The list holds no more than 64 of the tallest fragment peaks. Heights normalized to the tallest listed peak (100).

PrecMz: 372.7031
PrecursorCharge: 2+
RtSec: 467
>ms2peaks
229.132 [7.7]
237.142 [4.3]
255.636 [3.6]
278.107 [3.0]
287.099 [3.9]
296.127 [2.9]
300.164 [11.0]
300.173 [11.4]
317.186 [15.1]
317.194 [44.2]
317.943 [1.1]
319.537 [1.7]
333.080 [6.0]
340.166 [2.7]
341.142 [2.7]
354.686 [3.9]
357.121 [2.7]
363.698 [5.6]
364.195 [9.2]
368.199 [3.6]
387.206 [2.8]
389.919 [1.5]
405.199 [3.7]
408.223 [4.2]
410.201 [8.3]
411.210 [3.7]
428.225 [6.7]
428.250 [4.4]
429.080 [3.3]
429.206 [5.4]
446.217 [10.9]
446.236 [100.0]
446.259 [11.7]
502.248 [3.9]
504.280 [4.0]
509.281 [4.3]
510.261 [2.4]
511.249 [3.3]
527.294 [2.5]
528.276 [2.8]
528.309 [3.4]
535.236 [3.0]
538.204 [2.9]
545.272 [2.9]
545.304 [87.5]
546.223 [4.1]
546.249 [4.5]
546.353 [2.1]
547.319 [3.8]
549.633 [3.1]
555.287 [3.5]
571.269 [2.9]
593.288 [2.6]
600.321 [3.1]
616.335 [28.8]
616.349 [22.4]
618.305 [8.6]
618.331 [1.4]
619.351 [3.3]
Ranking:
* QAVEAAR - very high
Modified residues: none
Measured neutral mass: 743.392 Da
Order not fixed by the main ion series: A5-R7
Peak labels: y2-NH3 (229.132); y3-NH3 (300.164); y3 (317.194); p-H2O(2+) (363.698); p-NH3(2+) (364.195); b4-H2O (410.201); y4-H2O (428.225); y4-NH3 (429.206); y4 (446.236); y5-H2O (527.294); y5-NH3 (528.276); y5 (545.304); y6 (616.335)

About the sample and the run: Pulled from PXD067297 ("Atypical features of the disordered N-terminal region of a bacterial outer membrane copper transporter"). The analysed material came from Caulobacter vibrioides NA1000. Conditions of this sample: strain: NA1000; medium: PYE. Digestion enzyme: trypsin. Acquisition instrument: timsTOF Pro.